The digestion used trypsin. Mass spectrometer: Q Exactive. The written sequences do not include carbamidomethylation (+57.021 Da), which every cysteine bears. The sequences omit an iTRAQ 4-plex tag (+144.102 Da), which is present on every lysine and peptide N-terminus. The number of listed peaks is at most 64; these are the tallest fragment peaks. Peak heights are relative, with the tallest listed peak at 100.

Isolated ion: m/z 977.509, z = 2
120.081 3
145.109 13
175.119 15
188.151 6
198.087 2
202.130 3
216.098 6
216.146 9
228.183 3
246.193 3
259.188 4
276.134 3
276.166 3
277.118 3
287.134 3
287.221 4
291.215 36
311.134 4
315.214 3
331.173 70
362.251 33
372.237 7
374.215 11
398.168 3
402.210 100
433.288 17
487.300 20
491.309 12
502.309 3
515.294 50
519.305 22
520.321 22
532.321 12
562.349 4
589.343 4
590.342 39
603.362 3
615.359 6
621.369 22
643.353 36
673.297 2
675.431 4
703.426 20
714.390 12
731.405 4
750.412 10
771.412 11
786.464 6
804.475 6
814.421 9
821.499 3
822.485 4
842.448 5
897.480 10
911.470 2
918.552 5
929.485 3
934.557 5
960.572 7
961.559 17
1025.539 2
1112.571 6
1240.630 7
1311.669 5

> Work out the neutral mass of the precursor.
1953.003 Da [(m/z − 1.00728) × 2].

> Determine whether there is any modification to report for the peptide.
No modifications to list.

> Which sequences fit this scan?
* ADALQAGASQFETSAAK [99%]

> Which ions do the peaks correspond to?
immonium F = 120.081; whole tag = 145.109; a(1) = 188.151; internal SQ-H2O = 198.087; internal SQ = 216.098; b(1) = 216.146; internal QF = 276.134; internal FE = 277.118; internal ASQ = 287.134; y(1) = 291.215; b(2) = 331.173; y(2) = 362.251; a(3) = 374.215; b(3) = 402.210; y(3) = 433.288; a(4) = 487.300; y(4)-H2O = 502.309; b(4) = 515.294; y(4) = 520.321; y(5)-H2O = 603.362; a(5) = 615.359; y(5) = 621.369; b(5) = 643.353; b(6) = 714.390; y(6) = 750.412; b(7) = 771.412; b(8) = 842.448; y(7) = 897.480; b(9)-H2O = 911.470; b(9) = 929.485; y(8) = 1025.539; y(9) = 1112.571; y(11) = 1240.630; y(12) = 1311.669

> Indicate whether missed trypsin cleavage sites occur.
None were missed.